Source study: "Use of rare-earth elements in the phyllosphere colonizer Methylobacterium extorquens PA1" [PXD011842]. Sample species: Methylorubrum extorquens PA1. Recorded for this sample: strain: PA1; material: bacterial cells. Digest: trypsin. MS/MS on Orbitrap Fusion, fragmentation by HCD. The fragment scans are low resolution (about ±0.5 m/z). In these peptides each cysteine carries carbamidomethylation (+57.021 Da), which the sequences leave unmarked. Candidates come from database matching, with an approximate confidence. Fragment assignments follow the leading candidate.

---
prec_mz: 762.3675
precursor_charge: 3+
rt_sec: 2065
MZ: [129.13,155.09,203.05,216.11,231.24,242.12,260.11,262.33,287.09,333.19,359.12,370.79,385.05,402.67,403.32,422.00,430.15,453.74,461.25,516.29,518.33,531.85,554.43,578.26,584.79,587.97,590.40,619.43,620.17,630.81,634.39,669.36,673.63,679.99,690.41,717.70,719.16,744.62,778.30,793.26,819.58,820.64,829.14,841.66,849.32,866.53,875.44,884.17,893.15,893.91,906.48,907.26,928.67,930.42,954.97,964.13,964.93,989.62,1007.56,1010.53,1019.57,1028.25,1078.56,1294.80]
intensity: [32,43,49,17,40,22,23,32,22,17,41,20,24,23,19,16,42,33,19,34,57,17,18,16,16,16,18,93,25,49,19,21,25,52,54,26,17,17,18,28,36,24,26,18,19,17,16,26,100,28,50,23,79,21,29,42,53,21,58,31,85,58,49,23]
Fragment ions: y(2) (262.33); y(3) (333.19); y(4) (461.25); y(5) (518.33); y(6) (619.43); y(7) (690.41); y(8) (819.58); y(9) (906.48); y(9)^2 (453.74); y(10) (1007.56); y(11) (1078.56); y(15)^2 (793.26); y(17)^2 (893.15); y(18)^2 (928.67); y(19)^2 (964.13); y(20)^2 (1028.25); b(2) (231.24); b(3) (359.12); b(4) (430.15); y(10)-18 (989.62); y(19)-18^2 (954.97); b(17)-18^2 (875.44); a(2) (203.05); y(8) M+1 (820.64)
Candidate peptides:
1. VMQAAEAYKSQATSEATGQASR - near certain
Chemical formula: C93H153N29O36S
Calculated mass: 2284.0754 Da
Precursor mass error: +2.3 ppm
Bonds covered: 15 of 21
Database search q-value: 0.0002
Measured neutral mass: 2284.081 Da
Residues the ladder does not order: V1-M2, E6-A7, Y8-Q11, S21-R22